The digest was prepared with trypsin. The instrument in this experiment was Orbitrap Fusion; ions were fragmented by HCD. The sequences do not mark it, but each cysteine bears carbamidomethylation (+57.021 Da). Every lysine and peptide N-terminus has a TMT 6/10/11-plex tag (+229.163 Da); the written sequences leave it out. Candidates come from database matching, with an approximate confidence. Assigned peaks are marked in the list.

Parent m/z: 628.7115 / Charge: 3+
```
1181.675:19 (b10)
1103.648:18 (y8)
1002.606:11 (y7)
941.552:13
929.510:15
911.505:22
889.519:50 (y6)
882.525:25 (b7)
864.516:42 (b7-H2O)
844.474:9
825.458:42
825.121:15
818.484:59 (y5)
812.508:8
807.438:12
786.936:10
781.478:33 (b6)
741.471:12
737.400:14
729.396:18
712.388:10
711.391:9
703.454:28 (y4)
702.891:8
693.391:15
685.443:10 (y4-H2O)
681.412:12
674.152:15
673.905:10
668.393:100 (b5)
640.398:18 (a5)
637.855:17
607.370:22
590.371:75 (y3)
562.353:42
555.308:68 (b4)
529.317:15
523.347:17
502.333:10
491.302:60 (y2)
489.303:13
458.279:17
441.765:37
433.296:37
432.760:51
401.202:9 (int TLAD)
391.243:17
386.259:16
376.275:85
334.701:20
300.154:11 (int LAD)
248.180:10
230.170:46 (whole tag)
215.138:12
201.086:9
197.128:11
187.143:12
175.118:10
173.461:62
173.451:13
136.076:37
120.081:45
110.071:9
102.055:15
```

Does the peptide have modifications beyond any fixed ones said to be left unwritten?
No, none.

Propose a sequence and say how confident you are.
1. GGPNIITLADIVKD (prob. 99%)